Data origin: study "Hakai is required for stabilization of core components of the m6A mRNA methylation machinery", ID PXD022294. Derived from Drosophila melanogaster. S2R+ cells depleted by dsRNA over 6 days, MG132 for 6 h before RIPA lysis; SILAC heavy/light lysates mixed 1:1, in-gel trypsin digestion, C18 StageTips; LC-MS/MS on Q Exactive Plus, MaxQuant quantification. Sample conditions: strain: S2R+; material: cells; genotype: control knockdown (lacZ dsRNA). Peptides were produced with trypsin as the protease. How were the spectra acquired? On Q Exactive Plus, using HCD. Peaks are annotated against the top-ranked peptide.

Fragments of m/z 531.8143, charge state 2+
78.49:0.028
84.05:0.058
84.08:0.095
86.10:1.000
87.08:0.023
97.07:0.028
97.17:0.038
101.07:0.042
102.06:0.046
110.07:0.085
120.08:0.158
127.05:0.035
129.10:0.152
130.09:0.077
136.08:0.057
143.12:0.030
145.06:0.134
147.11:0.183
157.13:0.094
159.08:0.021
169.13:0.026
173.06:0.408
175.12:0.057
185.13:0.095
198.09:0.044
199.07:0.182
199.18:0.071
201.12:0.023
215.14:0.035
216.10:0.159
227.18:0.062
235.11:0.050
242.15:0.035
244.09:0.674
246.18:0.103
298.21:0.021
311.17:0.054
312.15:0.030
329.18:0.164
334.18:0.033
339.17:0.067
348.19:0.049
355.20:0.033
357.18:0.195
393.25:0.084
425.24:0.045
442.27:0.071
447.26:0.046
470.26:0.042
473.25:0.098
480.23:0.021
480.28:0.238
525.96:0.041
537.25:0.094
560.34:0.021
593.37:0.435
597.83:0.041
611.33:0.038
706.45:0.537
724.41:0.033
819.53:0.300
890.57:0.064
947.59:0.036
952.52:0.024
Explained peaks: imm K-NH3 (84.08) | imm L/I (86.10) | imm F (120.08) | y1-H2O (129.10) | y1-NH3 (130.09) | a2 (145.06) | y1 (147.11) | int AL-CO (157.13) | b2 (173.06) | int AL (185.13) | int LL-CO (199.18) | int LS (201.12) | a3 (216.10) | int LL (227.18) | int SF (235.11) | int GAL (242.15) | b3 (244.09) | y2 (246.18) | int ALL (298.21) | a4 (329.18) | int SFV (334.18) | b4-H2O (339.17) | int LSF (348.19) | b4 (357.18) | y3 (393.25) | a5 (442.27) | int LSFV (447.26) | b5 (470.26) | y4 (480.28) | y5 (593.37) | y6 (706.45) | y7 (819.53) | y8 (890.57) | y9 (947.59)
Interpretation: N[+0.9840]GALLLSFVK
Chance of being right: 0.99
Other candidates: none
Monoisotopic mass: 1061.6121 Da; Mass error: +1.8 ppm; Matched intensity: 81%; Backbone bonds with an ion: 9 of 9; Organism: Drosophila melanogaster; Measured neutral mass: 1061.614 Da